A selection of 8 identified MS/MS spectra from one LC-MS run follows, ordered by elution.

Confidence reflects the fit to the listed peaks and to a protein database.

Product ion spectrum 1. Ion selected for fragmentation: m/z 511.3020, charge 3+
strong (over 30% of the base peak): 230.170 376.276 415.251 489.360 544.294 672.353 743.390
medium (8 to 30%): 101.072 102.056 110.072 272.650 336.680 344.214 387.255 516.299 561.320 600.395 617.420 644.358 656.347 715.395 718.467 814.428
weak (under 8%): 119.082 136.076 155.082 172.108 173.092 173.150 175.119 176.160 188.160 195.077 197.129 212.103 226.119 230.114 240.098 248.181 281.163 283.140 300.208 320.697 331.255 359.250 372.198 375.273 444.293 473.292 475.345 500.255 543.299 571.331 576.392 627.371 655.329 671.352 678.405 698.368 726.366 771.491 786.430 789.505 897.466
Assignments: 376.276 -> y_1 | 489.360 -> y_2 | 617.420 -> y_3 | 718.467 -> y_4 | 789.505 -> y_5 | 344.214 -> b_1 | 415.251 -> b_2 | 544.294 -> b_3 | 672.353 -> b_4 | 743.390 -> b_5 | 814.428 -> b_6 | 359.250 -> y_1-NH3 | 600.395 -> y_3-NH3 | 771.491 -> y_5-H2O | 655.329 -> b_4-NH3 | 726.366 -> b_5-NH3 | 897.466 -> b_7-H2O | 387.255 -> a_2 | 516.299 -> a_3 | 644.358 -> a_4 | 715.395 -> a_5 | 786.430 -> a_6 | 155.082 -> internal AT-H2O | 173.092 -> internal AT | 212.103 -> internal TQ-H2O | 230.114 -> internal TQ | 101.072 -> Imm-Q | 102.056 -> Imm-E | 230.170 -> cleaved tag
Suggested sequence: (+229.16)-NAEQAATQLK(+229.16)
How sure: 0.99
Modifications: a TMT 6/10/11-plex tag on the N-terminus and a TMT 6/10/11-plex tag on K10 | Share of listed intensity explained: 77% | Backbone bonds with an ion: 9 of 9 | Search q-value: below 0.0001
Probably mixed in: (+229.16)-VSGPGVEPHGVLR (3+), giving 175.119 -> y_1 | 444.293 -> y_4 | 473.292 -> b_3 | 627.371 -> b_5 | 678.405 -> y_6

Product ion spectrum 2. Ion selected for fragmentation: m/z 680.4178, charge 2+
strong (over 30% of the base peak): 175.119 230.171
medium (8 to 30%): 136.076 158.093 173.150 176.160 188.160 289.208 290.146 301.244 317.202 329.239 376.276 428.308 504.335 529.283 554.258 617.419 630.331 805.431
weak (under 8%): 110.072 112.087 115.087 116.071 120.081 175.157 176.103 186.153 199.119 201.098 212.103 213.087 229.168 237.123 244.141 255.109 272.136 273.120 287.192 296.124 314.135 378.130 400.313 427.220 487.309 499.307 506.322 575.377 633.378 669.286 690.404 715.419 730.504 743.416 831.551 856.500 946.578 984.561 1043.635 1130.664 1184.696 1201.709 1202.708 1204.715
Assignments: 376.276 -> y_1 | 504.335 -> y_2 | 617.419 -> y_3 | 730.504 -> y_4 | 831.551 -> y_5 | 946.578 -> y_6 | 1043.635 -> y_7 | 317.202 -> b_1 | 529.283 -> b_3 | 630.331 -> b_4 | 743.416 -> b_5 | 856.500 -> b_6 | 984.561 -> b_7 | 487.309 -> y_2-NH3 | 289.208 -> a_1 | 715.419 -> a_5 | 296.124 -> internal PDT-H2O | 314.135 -> internal PDT | 427.220 -> internal PDTI | 230.171 -> cleaved tag
Suggested sequence: (+229.16)-SPDTILQK(+229.16)
How sure: 0.99
Modifications: a TMT 6/10/11-plex tag on the N-terminus and a TMT 6/10/11-plex tag on K8 | Share of listed intensity explained: 46% | Backbone bonds with an ion: 7 of 7 | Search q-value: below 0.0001
Probably mixed in: (+229.16)-VVFDDTYDR (2+), giving 175.119 -> y_1 | 290.146 -> y_2 | 428.308 -> b_2 | 554.258 -> y_4 | 575.377 -> b_3 | 669.286 -> y_5 | 690.404 -> b_4 | 805.431 -> b_5

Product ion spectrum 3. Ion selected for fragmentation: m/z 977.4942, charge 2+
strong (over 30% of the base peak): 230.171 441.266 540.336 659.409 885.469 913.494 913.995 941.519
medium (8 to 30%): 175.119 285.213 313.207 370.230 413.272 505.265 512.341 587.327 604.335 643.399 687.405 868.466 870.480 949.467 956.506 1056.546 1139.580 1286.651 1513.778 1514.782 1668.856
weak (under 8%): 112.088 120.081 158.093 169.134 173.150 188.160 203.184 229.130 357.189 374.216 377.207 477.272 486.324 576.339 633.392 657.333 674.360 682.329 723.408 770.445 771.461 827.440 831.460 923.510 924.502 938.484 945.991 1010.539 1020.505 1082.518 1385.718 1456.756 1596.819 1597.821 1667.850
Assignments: 175.119 -> y_1 | 374.216 -> y_4 | 587.327 -> y_7 | 674.360 -> y_8 | 870.480 -> y_10 | 941.519 -> y_11 | 1056.546 -> y_12 | 377.207 -> b_1 | 505.265 -> b_3 | 604.335 -> b_4 | 158.093 -> y_1-NH3 | 229.130 -> y_2-NH3 | 357.189 -> y_4-NH3 | 657.333 -> y_8-NH3 | 923.510 -> y_11-H2O | 1139.580 -> y_13-CH4SO | 1286.651 -> y_14-CH4SO | 1385.718 -> y_15-CH4SO | 1456.756 -> y_16-CH4SO | 1513.778 -> y_17-CH4SO | 370.230 -> b_2-CH4SO | 441.266 -> b_3-CH4SO | 540.336 -> b_4-CH4SO | 687.405 -> b_5-CH4SO | 949.467 -> b_7-CH4SO | 1020.505 -> b_8-CH4SO | 477.272 -> a_3 | 576.339 -> a_4 | 112.088 -> Imm-R-NH3 | 120.081 -> Imm-F | 230.171 -> cleaved tag | 1514.782 -> y_17-CH4SO M+1
Suggested sequence: (+229.16)-M(+15.99)GAVFM(+15.99)DAPVSGGVGAAR
How sure: 0.99
Modifications: a TMT 6/10/11-plex tag on the N-terminus, oxidation on M1 and oxidation on M6 | Share of listed intensity explained: 56% | Backbone bonds with an ion: 10 of 17 | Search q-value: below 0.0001

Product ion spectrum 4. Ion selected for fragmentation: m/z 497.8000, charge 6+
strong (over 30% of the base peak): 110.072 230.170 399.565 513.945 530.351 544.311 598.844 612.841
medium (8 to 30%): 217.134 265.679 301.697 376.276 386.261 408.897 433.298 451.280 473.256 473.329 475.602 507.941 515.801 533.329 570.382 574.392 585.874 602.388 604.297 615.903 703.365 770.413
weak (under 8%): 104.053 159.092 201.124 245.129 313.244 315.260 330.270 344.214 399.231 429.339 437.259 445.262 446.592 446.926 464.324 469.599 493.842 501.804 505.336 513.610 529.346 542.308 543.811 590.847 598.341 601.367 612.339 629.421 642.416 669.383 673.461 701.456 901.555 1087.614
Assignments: 376.276 -> y_1 | 433.298 -> y_2 | 530.351 -> y_3 | 265.679 -> y_3++ | 629.421 -> y_4 | 493.842 -> y_5++ | 615.903 -> y_7++ | 901.555 -> b_4 | 451.280 -> b_4++ | 515.801 -> b_5++ | 1087.614 -> b_6 | 544.311 -> b_6++ | 612.841 -> b_7++ | 408.897 -> b_7+++ | 669.383 -> b_8++ | 446.592 -> b_8+++ | 475.602 -> b_9+++ | 770.413 -> b_10++ | 513.945 -> b_10+++ | 201.124 -> internal LS | 217.134 -> internal PF-CO | 245.129 -> internal PF | 505.336 -> internal FK(+229.16) | 602.388 -> internal PFK(+229.16) | 701.456 -> internal VPFK(+229.16) | 110.072 -> Imm-H | 230.170 -> cleaved tag | 446.926 -> b_8+++ M+1
Suggested sequence: (+229.16)-K(+229.16)AQDEGHLSDIVPFK(+229.16)VPGK(+229.16)
How sure: 0.99
Modifications: a TMT 6/10/11-plex tag on the N-terminus, a TMT 6/10/11-plex tag on K1, a TMT 6/10/11-plex tag on K15 and a TMT 6/10/11-plex tag on K19 | Share of listed intensity explained: 66% | Backbone bonds with an ion: 13 of 18 | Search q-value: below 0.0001

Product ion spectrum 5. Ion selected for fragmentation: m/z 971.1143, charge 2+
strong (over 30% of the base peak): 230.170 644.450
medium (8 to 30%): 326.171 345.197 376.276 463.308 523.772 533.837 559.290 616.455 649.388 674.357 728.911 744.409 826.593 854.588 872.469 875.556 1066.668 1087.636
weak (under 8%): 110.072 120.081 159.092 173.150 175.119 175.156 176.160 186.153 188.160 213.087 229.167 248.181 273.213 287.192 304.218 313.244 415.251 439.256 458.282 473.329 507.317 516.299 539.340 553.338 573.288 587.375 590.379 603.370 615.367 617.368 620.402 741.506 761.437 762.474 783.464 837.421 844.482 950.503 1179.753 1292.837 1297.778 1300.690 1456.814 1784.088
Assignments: 376.276 -> y_1 | 463.308 -> y_2 | 649.388 -> y_3 | 762.474 -> y_4 | 875.556 -> y_5 | 1087.636 -> y_7 | 1297.778 -> y_9 | 287.192 -> b_1 | 644.450 -> b_2 | 741.506 -> b_3 | 854.588 -> b_4 | 1066.668 -> b_6 | 533.837 -> b_6++ | 1179.753 -> b_7 | 590.379 -> b_7++ | 1292.837 -> b_8 | 616.455 -> a_2 | 826.593 -> a_4 | 213.087 -> internal PD | 326.171 -> internal IPD | 439.256 -> internal IPDI | 159.092 -> Imm-W | 230.170 -> cleaved tag
Suggested sequence: (+229.16)-GK(+229.16)PIPDIIWSK(+229.16)
How sure: 0.99
Modifications: a TMT 6/10/11-plex tag on the N-terminus, a TMT 6/10/11-plex tag on K2 and a TMT 6/10/11-plex tag on K11 | Share of listed intensity explained: 63% | Backbone bonds with an ion: 9 of 10 | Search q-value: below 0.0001

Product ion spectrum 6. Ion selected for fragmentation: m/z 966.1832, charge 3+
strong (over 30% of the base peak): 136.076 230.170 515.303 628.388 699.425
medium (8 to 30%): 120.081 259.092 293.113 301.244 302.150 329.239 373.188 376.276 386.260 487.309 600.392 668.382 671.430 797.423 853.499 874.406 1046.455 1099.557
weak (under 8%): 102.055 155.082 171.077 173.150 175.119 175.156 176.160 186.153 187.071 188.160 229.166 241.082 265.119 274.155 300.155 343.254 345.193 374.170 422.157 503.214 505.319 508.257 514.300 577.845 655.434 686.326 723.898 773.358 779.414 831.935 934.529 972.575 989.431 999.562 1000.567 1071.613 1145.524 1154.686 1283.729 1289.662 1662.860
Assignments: 376.276 -> y_1 | 505.319 -> y_2 | 668.382 -> y_3 | 797.423 -> y_4 | 1154.686 -> y_5 | 577.845 -> y_5++ | 1283.729 -> y_6 | 723.898 -> y_7++ | 1662.860 -> y_9 | 831.935 -> y_9++ | 1099.557 -> y_14++ | 329.239 -> b_1 | 386.260 -> b_2 | 515.303 -> b_3 | 628.388 -> b_4 | 699.425 -> b_5 | 853.499 -> b_7 | 1000.567 -> b_8 | 1071.613 -> b_9 | 779.414 -> y_4-H2O | 301.244 -> a_1 | 487.309 -> a_3 | 600.392 -> a_4 | 671.430 -> a_5 | 972.575 -> a_8 | 155.082 -> internal PG | 187.071 -> internal GE | 265.119 -> internal EY-CO | 293.113 -> internal EY | 300.155 -> internal GEI | 302.150 -> internal PGF | 373.188 -> internal APGF | 422.157 -> internal EYE | 102.055 -> Imm-E | 120.081 -> Imm-F | 136.076 -> Imm-Y | 230.170 -> cleaved tag
Suggested sequence: (+229.16)-VGEIAPGFAYSEYEK(+229.16)EYEK(+229.16)
How sure: 0.99
Modifications: a TMT 6/10/11-plex tag on the N-terminus, a TMT 6/10/11-plex tag on K15 and a TMT 6/10/11-plex tag on K19 | Share of listed intensity explained: 80% | Backbone bonds with an ion: 16 of 18 | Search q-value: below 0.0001

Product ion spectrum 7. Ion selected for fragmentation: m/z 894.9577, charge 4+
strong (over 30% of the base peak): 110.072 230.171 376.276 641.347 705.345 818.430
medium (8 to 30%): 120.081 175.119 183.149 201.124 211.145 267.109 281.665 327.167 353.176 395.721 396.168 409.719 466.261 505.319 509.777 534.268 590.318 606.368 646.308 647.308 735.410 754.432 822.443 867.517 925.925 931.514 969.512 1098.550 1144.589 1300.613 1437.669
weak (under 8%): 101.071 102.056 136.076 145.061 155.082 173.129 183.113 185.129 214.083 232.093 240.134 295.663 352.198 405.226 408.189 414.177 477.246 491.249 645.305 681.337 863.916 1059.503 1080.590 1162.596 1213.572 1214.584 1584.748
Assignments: 376.276 -> y_1 | 505.319 -> y_2 | 606.368 -> y_3 | 735.410 -> y_4 | 822.443 -> y_5 | 969.512 -> y_6 | 1098.550 -> y_7 | 1213.572 -> y_8 | 1300.613 -> y_9 | 1437.669 -> y_10 | 1584.748 -> y_11 | 925.925 -> y_13++ | 1059.503 -> y_16++ | 491.249 -> b_3 | 590.318 -> b_4 | 705.345 -> b_5 | 818.430 -> b_6 | 931.514 -> b_7 | 1162.596 -> b_10 | 641.347 -> b_5-CH4SO | 754.432 -> b_6-CH4SO | 867.517 -> b_7-CH4SO | 1144.589 -> b_10-H2O | 145.061 -> internal SG | 155.082 -> internal GP | 173.129 -> internal IS-CO | 183.113 -> internal IS-H2O | 183.149 -> internal PI-CO | 185.129 -> internal LA | 201.124 -> internal IS | 211.145 -> internal PI | 214.083 -> internal SGS-H2O | 232.093 -> internal SGS | 267.109 -> internal HE | 396.168 -> internal HEF-H2O | 405.226 -> internal GPIH | 414.177 -> internal HEF | 477.246 -> internal PIHE | 102.056 -> Imm-E | 110.072 -> Imm-H | 120.081 -> Imm-F | 230.171 -> cleaved tag | 1214.584 -> y_8 M+1
Suggested sequence: (+229.16)-GM(+15.99)GVDIISGSLALGPIHEFHSDEFSETEK(+229.16)
How sure: 0.99
Modifications: a TMT 6/10/11-plex tag on the N-terminus, oxidation on M2 and a TMT 6/10/11-plex tag on K29 | Share of listed intensity explained: 80% | Backbone bonds with an ion: 19 of 28 | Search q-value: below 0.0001

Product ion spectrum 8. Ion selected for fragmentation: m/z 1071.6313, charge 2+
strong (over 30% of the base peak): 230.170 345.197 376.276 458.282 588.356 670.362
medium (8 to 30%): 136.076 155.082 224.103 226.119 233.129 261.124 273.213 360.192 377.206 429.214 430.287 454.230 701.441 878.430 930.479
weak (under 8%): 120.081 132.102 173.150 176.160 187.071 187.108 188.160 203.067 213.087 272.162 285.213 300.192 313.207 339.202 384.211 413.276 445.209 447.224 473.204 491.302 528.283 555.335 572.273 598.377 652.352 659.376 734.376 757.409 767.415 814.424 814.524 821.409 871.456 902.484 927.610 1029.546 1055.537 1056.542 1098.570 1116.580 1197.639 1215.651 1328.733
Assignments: 376.276 -> y_1 | 491.302 -> y_2 | 588.356 -> y_3 | 701.441 -> y_4 | 814.524 -> y_5 | 927.610 -> y_6 | 345.197 -> b_1 | 458.282 -> b_2 | 555.335 -> b_3 | 670.362 -> b_4 | 767.415 -> b_5 | 930.479 -> b_6 | 1029.546 -> b_7 | 1116.580 -> b_8 | 1215.651 -> b_9 | 1328.733 -> b_10 | 598.377 -> y_9-NH3++ | 652.352 -> b_4-H2O | 1098.570 -> b_8-H2O | 1197.639 -> b_9-H2O | 430.287 -> a_2 | 902.484 -> a_6 | 187.108 -> internal VS | 213.087 -> internal PD | 233.129 -> internal PY-CO | 261.124 -> internal PY | 300.192 -> internal SVL | 360.192 -> internal PYV | 413.276 -> internal SVLL | 447.224 -> internal PYVS | 473.204 -> internal PDPY | 572.273 -> internal PDPYV | 659.376 -> internal PYVSVL | 136.076 -> Imm-Y | 230.170 -> cleaved tag
Suggested sequence: (+229.16)-DLPDPYVSVLLLPDK(+229.16)
How sure: 0.99
Modifications: a TMT 6/10/11-plex tag on the N-terminus and a TMT 6/10/11-plex tag on K15 | Share of listed intensity explained: 79% | Backbone bonds with an ion: 14 of 14 | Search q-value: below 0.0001

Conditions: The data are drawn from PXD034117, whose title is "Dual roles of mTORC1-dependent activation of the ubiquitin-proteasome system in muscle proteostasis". Sample organism: Mus musculus. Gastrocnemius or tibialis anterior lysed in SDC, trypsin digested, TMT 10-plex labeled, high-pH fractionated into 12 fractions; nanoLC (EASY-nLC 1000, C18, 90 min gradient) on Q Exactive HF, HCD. Sample details: material: skeletal muscle. Proteins were subjected to digestion with trypsin. The experiment used Q Exactive HF as its mass spectrometer.